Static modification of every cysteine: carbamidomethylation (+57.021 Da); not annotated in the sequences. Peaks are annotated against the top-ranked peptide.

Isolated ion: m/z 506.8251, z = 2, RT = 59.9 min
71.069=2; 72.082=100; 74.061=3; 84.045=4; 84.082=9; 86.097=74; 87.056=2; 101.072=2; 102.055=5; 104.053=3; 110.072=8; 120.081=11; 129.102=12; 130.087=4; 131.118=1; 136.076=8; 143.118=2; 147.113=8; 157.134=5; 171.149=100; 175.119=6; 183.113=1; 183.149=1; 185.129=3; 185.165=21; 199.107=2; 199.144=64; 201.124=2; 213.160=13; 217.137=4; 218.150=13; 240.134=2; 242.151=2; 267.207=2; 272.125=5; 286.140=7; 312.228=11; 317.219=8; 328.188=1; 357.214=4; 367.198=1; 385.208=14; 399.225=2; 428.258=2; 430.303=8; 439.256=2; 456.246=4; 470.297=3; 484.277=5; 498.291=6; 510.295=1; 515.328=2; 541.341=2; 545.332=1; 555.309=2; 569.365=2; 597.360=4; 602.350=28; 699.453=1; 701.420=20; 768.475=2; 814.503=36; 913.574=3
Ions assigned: y1 +K = 147.113; y2 +A = 218.150; y3 +V = 317.219; y4 +L = 430.303; y5 +D = 545.332; y6 +G = 602.350; y7 +V = 701.420; y8 +L = 814.503; y9 +V = 913.574; b2 +VV = 199.144; b3 +L = 312.228; y1-H2O = 129.102; y1-NH3 = 130.087; y2-NH3 = 201.124; a2 = 171.149; internal-VL-CO = 185.165; internal-VL = 213.160; internal-VGD = 272.125; internal-GDL = 286.140; internal-DLV = 328.188; internal-DLVA = 399.225; immonium V = 72.082; immonium K-NH3 = 84.082; immonium L/I = 86.097
Candidates:
- VVLVGDLVAK (0.99)
PTMs: none; Calculated mass: 1011.6328 Da; Explained intensity: 80%; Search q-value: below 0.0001; Source protein: Bis(5'-nucleosyl)-tetraphosphatase, symmetrical (MXAN_7163, Q1CWE7); Location: 31-40; Neutral mass: 1011.636 Da; Residues whose order the peaks leave open: none
Apparently also in the isolation window: LAEALGLGLR, 2+, precursor 506.81. Ions: y1 = 175.119; b2 = 185.129; b4 = 385.208; b5 = 498.291; y5 = 515.328; y7 = 699.453

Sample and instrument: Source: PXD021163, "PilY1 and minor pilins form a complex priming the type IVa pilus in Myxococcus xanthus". The material is from Myxococcus xanthus DK 1622. The digesting enzyme was trypsin. Note that the instrument was Q Exactive.